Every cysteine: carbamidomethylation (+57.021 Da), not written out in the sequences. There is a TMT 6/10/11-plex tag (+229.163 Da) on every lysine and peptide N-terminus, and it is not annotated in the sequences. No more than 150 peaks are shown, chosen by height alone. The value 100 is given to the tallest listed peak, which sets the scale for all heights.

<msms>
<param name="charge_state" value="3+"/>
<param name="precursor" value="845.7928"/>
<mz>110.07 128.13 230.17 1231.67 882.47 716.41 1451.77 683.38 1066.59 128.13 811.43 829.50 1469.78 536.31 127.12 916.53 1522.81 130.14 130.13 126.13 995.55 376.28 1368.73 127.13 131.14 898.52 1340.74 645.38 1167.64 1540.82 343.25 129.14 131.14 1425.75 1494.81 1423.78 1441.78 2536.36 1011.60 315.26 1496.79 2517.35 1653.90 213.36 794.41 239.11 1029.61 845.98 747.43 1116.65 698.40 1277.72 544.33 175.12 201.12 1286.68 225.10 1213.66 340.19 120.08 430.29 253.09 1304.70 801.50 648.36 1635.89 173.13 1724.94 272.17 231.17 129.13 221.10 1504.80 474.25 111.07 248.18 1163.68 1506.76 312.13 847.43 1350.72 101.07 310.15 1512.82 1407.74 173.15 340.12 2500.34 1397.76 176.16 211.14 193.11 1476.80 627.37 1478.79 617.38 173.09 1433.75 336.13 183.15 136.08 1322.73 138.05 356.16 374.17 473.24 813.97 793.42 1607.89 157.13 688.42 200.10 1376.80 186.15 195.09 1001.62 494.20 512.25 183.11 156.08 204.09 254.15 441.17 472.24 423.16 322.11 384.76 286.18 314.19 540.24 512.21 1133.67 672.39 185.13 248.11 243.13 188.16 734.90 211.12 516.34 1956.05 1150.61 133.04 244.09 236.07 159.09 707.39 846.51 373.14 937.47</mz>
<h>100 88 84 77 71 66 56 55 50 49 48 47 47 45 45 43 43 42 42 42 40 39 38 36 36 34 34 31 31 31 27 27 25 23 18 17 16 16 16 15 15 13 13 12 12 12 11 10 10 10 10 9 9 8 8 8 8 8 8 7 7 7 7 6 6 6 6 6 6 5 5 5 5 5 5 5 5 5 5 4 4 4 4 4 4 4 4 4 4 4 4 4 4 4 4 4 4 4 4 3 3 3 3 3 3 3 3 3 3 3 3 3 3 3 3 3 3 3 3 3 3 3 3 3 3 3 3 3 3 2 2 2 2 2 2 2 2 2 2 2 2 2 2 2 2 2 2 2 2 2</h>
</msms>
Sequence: ISNTAISISDHTALAQFCK (almost certain, 99%)
Modified residues: only the fixed ones
Mass error: -0.1 ppm
Explained intensity: 85%
Bond coverage: 18 of 18
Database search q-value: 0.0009
Protein: Trifunctional purine biosynthetic protein adenosine-3 (GART, P22102)
Position in protein: 45-63
Assigned peaks: imm(Q) (101.07), imm(H) (110.07), imm(H) iso1 (111.07), imm(F) (120.08), reporter ion (126.13), reporter ion (127.12), reporter ion (127.13), reporter ion (128.13), reporter ion (128.13), reporter ion (129.13), reporter ion (129.14), reporter ion (130.13), reporter ion (130.14), reporter ion (131.14), reporter ion (131.14), imm(C(cam)) (133.04), int AI-CO (157.13), int TA (173.09), int IS-CO (173.13), int IS-H2O (183.11), int AI (185.13), int AQ (200.10), int IS (201.12), int HT-CO (211.12), int HT-H2O (221.10), int DH-CO (225.10), tag ion (230.17), tag ion iso1 (231.17), int HT (239.11), int DH (253.09), int TAI (286.18), int HTA (310.15), a1 (315.26), int SDH-H2O (322.11), int SDH (340.12), b1 (343.25), int SNTA (374.17), y1 (376.28), b2 (430.29), int SDHT (441.17), a3 (516.34), y2 (536.31), b3 (544.33), a4 (617.38), b4-H2O (627.37), b4 (645.38), y3 (683.38), a5 (688.42), b5-H2O (698.40), b5 (716.41), y4-H2O (793.42), y4-NH3 (794.41), a6 (801.50), y4 (811.43), b6 (829.50), y5 (882.47), b7-H2O (898.52), b7 (916.53), y6 (995.55), a8 (1001.62), b8-H2O (1011.60), b8 (1029.61), y7 (1066.59), b9 (1116.65), y8-NH3 (1150.61), y8 (1167.64), b10-H2O (1213.66), b10 (1231.67), y9-H2O (1286.68), y9 (1304.70), a11 (1340.74), b11-H2O (1350.72), b11 (1368.73), a12 (1441.78), b12-H2O (1451.77), b12 (1469.78), y11 (1506.76), a13 (1512.82), b13-H2O (1522.81), b13 (1540.82), b14-H2O (1635.89), b14 (1653.90), b15 (1724.94)

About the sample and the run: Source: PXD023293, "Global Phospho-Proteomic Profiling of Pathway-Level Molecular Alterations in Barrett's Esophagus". Organism of origin: Homo sapiens. Recorded for this sample: material: esophageal biopsy; multiplexed: Barrett's esophagus, paired adjacent normal and non-Barrett's control biopsies. The protein sample was treated with trypsin for digestion. The measurements were made on Q Exactive HF-X. The peak lists were processed by MaxQuant, which moves fragments of known charge to their 1+ m/z.